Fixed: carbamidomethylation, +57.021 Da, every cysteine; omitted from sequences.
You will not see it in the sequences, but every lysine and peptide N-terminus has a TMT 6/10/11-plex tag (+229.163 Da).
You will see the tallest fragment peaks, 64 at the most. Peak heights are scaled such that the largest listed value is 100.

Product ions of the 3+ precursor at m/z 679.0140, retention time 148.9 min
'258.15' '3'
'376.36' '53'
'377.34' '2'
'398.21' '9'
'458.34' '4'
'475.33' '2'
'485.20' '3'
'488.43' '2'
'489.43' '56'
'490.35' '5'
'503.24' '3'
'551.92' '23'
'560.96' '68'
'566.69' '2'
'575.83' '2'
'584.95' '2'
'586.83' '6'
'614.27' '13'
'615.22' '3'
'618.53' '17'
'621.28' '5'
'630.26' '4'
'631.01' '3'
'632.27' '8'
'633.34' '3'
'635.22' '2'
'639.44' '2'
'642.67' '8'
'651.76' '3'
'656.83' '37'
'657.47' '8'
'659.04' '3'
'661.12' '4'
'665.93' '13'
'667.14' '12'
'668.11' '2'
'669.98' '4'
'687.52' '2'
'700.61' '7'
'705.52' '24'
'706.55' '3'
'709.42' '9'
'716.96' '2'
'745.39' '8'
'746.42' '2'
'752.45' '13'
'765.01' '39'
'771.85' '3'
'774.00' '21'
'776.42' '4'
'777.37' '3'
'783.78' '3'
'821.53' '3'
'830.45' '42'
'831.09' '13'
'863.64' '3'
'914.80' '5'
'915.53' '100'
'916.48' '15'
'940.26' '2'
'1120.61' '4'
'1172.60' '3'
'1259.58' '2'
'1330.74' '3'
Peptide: FM[Oxidation]DLYPCSASELK
Confidence in the match: 99%
PTMs: oxidation on M2
Molecular formula: C85[13C]8H145N17[15N]2O27S2
Calculated monoisotopic mass: 2034.0208 Da
Mass error: -0.3 ppm
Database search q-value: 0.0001
Source protein: Cleavage stimulation factor subunit 3 (CSTF3, Q12996)
Location: 530-542
Organism: Homo sapiens
Precursor neutral mass: 2034.020 Da
Stretches of unproven order: F1-D3, P6-C7
Peak identities:
'258.15' '3' ?
'376.36' '53' y1
'377.34' '2' ?
'398.21' '9' ?
'458.34' '4' ?
'475.33' '2' ?
'485.20' '3' ?
'488.43' '2' ?
'489.43' '56' y2
'490.35' '5' y2 iso1
'503.24' '3' ?
'551.92' '23' y8-H2O++
'560.96' '68' y8++
'566.69' '2' ?
'575.83' '2' ?
'584.95' '2' ?
'586.83' '6' b7++
'614.27' '13' ?
'615.22' '3' ?
'618.53' '17' y3
'621.28' '5' ?
'630.26' '4' b8++
'631.01' '3' ?
'632.27' '8' ?
'633.34' '3' ?
'635.22' '2' ?
'639.44' '2' b3
'642.67' '8' y9++
'651.76' '3' ?
'656.83' '37' b9-H2O++
'657.47' '8' ?
'659.04' '3' ?
'661.12' '4' ?
'665.93' '13' b9++
'667.14' '12' ?
'668.11' '2' ?
'669.98' '4' ?
'687.52' '2' y4-H2O
'700.61' '7' ?
'705.52' '24' y4
'706.55' '3' y4 iso1
'709.42' '9' b10++
'716.96' '2' ?
'745.39' '8' ?
'746.42' '2' ?
'752.45' '13' b4
'765.01' '39' b11-H2O++
'771.85' '3' ?
'774.00' '21' b11++
'776.42' '4' y5
'777.37' '3' ?
'783.78' '3' ?
'821.53' '3' ?
'830.45' '42' ?
'831.09' '13' ?
'863.64' '3' y6
'914.80' '5' ?
'915.53' '100' b5
'916.48' '15' b5 iso1
'940.26' '2' ?
'1120.61' '4' y8
'1172.60' '3' b7
'1259.58' '2' b8
'1330.74' '3' b9

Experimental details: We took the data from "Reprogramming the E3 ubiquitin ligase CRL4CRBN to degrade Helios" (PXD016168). Sample: Homo sapiens. Experimental condition: run type: fraction series; strain: Jurkat; material: cells; health: T-cell acute lymphoblastic leukemia cell line; time: 4 hours; tmt channels: vehicle (DMSO) x3, ALV1 1 µM, ALV2 1 µM; fraction: 21. Protease: trypsin. Measured on Orbitrap Fusion Lumos (CID). Fragment m/z values are accurate only to about 0.5.